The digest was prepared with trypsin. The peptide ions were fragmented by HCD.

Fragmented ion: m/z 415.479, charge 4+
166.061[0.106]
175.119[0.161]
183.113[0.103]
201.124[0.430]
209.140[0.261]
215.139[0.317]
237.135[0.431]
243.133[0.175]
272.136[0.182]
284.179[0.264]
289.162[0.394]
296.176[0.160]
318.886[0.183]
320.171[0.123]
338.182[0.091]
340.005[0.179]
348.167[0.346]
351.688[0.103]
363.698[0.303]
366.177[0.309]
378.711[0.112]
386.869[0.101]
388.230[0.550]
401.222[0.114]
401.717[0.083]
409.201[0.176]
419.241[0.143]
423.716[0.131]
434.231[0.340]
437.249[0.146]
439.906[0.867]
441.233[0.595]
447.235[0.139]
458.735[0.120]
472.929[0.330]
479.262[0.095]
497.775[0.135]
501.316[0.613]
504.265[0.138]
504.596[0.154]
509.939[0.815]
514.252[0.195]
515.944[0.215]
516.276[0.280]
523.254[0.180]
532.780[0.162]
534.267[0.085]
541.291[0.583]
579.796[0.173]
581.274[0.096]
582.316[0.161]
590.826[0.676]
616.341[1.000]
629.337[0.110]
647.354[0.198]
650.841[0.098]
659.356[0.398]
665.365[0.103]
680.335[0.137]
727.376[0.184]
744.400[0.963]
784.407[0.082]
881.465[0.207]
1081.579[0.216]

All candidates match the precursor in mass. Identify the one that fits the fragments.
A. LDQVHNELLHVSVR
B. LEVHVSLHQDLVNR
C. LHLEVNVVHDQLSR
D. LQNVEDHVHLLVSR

B, which is LEVHVSLHQDLVNR. Ion types: b and y; matched: 2 for A, 21 for B, 2 for C and 2 for D.

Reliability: 0.99
Peak identities: {"175.119": "y1", "183.113": "internal SL-H2O", "201.124": "internal SL", "209.140": "internal VH-CO", "215.139": "a2", "237.135": "internal VH", "243.133": "b2", "272.136": "y2-NH3", "289.162": "y2", "320.171": "internal SLH-H2O", "338.182": "internal SLH", "348.167": "internal EVH-H2O", "363.698": "y6-H2O 2+", "366.177": "internal EVH", "386.869": "b10 3+", "388.230": "y3", "437.249": "internal HVSL", "439.906": "y11 3+", "441.233": "y7 2+", "472.929": "y12 3+", "479.262": "b4", "497.775": "y8 2+", "501.316": "y4", "515.944": "y13 3+", "516.276": "y13 3+ M+1", "532.780": "y9-NH3 2+", "541.291": "y9 2+", "579.796": "b10 2+", "582.316": "y10-NH3 2+", "590.826": "y10 2+", "616.341": "y5", "647.354": "b6-H2O", "650.841": "y11-NH3 2+", "659.356": "y11 2+", "665.365": "b6", "727.376": "y6-NH3", "744.400": "y6", "881.465": "y7", "1081.579": "y9"}